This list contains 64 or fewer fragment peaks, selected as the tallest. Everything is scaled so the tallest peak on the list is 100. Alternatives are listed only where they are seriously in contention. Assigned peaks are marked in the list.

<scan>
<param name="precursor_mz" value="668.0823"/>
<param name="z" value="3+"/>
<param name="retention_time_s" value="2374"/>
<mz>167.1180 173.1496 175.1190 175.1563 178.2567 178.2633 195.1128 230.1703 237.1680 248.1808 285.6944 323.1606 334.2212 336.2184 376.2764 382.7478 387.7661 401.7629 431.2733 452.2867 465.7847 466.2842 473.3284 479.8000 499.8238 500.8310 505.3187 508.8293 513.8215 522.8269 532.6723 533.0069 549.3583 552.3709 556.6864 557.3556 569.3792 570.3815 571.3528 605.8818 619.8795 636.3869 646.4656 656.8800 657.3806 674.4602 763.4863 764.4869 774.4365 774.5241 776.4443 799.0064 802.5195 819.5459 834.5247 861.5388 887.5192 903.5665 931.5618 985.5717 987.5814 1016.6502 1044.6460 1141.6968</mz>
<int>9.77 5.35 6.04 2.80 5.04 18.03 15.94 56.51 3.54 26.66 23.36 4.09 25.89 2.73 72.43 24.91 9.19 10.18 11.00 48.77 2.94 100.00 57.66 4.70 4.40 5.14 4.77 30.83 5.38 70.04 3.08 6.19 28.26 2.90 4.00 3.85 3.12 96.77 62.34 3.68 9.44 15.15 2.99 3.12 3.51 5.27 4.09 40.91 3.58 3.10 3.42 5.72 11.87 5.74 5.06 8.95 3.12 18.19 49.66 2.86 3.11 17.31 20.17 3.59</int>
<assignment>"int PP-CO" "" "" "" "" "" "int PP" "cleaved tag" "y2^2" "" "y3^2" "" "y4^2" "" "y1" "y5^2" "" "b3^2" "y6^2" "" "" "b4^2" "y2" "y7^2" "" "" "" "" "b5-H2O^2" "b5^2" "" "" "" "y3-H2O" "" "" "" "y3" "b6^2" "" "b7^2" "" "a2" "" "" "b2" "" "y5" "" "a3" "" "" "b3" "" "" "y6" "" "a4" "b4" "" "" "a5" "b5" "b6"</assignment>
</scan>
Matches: {"[+229.1629]-SK[+229.1629]QELPPPPPPK[+229.1629]": 0.99}
Mods: a TMT 6/10/11-plex tag on the N-terminus, a TMT 6/10/11-plex tag on K2 and a TMT 6/10/11-plex tag on K12; Elemental formula: C85[13C]12H159N18[15N]3O23; Theoretical neutral mass: 2001.2231 Da; Backbone bonds with an ion: 10 of 11; Observed mass: 2001.225 Da; Residues whose order the peaks leave open: S1-K2

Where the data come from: The sample was obtained from Cricetulus griseus. Recorded for this sample: tmt channels: CHO-K1-IgG cells, CHL-YN-IgG cells, lung tissue (triplicates); fraction: 12. Cleavage enzyme: trypsin. For these measurements the instrument was Orbitrap Fusion Lumos and fragmentation was done by HCD.